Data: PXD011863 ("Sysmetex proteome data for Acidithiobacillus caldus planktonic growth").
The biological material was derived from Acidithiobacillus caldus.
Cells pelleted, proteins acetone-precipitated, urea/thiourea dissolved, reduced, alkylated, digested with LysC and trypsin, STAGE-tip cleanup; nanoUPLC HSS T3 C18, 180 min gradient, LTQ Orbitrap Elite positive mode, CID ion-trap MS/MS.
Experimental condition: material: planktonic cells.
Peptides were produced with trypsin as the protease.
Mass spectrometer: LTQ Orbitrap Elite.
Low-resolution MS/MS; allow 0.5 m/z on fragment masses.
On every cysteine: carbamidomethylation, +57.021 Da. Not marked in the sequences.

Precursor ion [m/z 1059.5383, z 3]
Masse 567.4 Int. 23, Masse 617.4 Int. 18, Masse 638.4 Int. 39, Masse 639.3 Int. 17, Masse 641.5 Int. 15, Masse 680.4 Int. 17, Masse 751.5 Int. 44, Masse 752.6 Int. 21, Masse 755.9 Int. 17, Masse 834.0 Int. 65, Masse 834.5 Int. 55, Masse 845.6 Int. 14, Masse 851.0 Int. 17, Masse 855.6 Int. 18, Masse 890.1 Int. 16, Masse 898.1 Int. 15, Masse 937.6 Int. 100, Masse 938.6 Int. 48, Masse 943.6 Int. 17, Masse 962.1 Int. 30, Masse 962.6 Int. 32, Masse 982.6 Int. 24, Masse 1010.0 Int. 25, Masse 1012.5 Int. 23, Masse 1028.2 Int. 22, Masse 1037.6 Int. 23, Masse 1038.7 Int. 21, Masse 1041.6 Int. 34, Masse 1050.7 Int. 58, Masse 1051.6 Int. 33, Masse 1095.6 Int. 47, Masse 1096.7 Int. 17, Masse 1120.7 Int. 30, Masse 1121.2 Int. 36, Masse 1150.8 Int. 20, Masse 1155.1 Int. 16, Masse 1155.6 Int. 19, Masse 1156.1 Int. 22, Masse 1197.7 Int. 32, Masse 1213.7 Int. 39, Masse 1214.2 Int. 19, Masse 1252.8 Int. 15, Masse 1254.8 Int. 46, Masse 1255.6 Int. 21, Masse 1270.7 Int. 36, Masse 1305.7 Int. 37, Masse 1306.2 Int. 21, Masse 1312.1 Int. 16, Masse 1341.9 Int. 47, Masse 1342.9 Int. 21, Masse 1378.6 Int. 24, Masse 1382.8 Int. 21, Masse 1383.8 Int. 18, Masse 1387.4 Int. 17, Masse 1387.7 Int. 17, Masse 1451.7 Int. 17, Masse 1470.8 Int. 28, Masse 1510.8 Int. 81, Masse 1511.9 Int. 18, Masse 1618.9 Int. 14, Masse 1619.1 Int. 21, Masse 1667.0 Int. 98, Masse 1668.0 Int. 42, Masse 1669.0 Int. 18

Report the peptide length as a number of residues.
29 amino acid residues.

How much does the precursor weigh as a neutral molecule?
Neutral mass: 3175.593 Da; formula: (m/z − 1.00728) × 3.

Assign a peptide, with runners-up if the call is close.
#1 GMDIHPSMLISTVQPVESGFISVIAYQEK (prob. 0.99)

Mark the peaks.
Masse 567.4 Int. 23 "y4", Masse 617.4 Int. 18 "none", Masse 638.4 Int. 39 "y5", Masse 639.3 Int. 17 "y5 isotope", Masse 641.5 Int. 15 "none", Masse 680.4 Int. 17 "none", Masse 751.5 Int. 44 "y6", Masse 752.6 Int. 21 "y6 isotope", Masse 755.9 Int. 17 "b14^2", Masse 834.0 Int. 65 "y15^2", Masse 834.5 Int. 55 "none", Masse 845.6 Int. 14 "none", Masse 851.0 Int. 17 "none", Masse 855.6 Int. 18 "none", Masse 890.1 Int. 16 "none", Masse 898.1 Int. 15 "y16^2", Masse 937.6 Int. 100 "y8", Masse 938.6 Int. 48 "y8 isotope", Masse 943.6 Int. 17 "none", Masse 962.1 Int. 30 "b18^2", Masse 962.6 Int. 32 "none", Masse 982.6 Int. 24 "b9", Masse 1010.0 Int. 25 "none", Masse 1012.5 Int. 23 "none", Masse 1028.2 Int. 22 "none", Masse 1037.6 Int. 23 "none", Masse 1038.7 Int. 21 "none", Masse 1041.6 Int. 34 "y19^2", Masse 1050.7 Int. 58 "y9", Masse 1051.6 Int. 33 "y9 isotope", Masse 1095.6 Int. 47 "b10", Masse 1096.7 Int. 17 "b10 isotope", Masse 1120.7 Int. 30 "b21^2", Masse 1121.2 Int. 36 "none", Masse 1150.8 Int. 20 "none", Masse 1155.1 Int. 16 "b22-H2O^2 or y21^2", Masse 1155.6 Int. 19 "none", Masse 1156.1 Int. 22 "none", Masse 1197.7 Int. 32 "y10", Masse 1213.7 Int. 39 "b23^2", Masse 1214.2 Int. 19 "none", Masse 1252.8 Int. 15 "none", Masse 1254.8 Int. 46 "y11", Masse 1255.6 Int. 21 "y11 isotope", Masse 1270.7 Int. 36 "none", Masse 1305.7 Int. 37 "b25^2", Masse 1306.2 Int. 21 "none", Masse 1312.1 Int. 16 "y24^2", Masse 1341.9 Int. 47 "y12", Masse 1342.9 Int. 21 "y12 isotope", Masse 1378.6 Int. 24 "none", Masse 1382.8 Int. 21 "b13", Masse 1383.8 Int. 18 "b13 isotope", Masse 1387.4 Int. 17 "b26^2", Masse 1387.7 Int. 17 "none", Masse 1451.7 Int. 17 "b27^2", Masse 1470.8 Int. 28 "y13", Masse 1510.8 Int. 81 "b14", Masse 1511.9 Int. 18 "b14 isotope", Masse 1618.9 Int. 14 "none", Masse 1619.1 Int. 21 "none", Masse 1667.0 Int. 98 "y15", Masse 1668.0 Int. 42 "y15 isotope", Masse 1669.0 Int. 18 "none"

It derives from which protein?
Uncharacterized protein (BAE27_10545, A0A1E7YSS3), residues 128 to 156.